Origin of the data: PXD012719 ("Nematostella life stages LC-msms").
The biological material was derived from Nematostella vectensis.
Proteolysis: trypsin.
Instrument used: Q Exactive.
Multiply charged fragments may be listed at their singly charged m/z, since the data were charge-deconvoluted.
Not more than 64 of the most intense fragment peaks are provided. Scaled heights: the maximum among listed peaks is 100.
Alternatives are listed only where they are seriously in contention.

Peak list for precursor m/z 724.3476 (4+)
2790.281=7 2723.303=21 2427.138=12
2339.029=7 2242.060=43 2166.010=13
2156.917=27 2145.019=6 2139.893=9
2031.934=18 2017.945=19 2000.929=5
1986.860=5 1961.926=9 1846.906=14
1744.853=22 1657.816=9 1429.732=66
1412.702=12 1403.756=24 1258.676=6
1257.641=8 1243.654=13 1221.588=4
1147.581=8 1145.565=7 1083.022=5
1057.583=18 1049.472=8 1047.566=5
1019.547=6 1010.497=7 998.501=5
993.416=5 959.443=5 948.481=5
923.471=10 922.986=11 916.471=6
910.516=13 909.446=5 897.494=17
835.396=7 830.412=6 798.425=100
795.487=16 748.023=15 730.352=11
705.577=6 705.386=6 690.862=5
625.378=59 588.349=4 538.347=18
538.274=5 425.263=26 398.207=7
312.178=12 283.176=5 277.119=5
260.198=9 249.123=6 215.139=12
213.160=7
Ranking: {"NGPGKFEFGDTSYNHWFDGLSLLHR": "confident, 99%"}
Elemental formula: C133H184N36O38
Calculated mass: 2893.3572 Da
Precursor mass error: +1.4 ppm
Share of listed intensity explained: 38%
Bonds covered: 16 of 24
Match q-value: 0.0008
Observed mass: 2893.361 Da
Order not shown by the fragments: N1-G2, P3-E7, G9-D10, Y13-N14, H24-R25
Fragment ions: PGK internal = 283.176 | y2 = 312.178 | y3 = 425.263 | y4 = 538.347 | y5 = 625.378 | y11²⁺ = 690.862 | b7 = 730.352 | y7 = 795.487 | y8 = 910.516 | b10 = 1049.472 | y9 = 1057.583 | y18²⁺ = 1083.022 | y10 = 1243.654 | y13 = 1657.816 | y14 = 1744.853 | y17-NH3 = 2000.929 | y17 = 2017.945 | b19-NH3 = 2139.893 | b19 = 2156.917 | b21-H2O = 2339.029 | y23 = 2723.303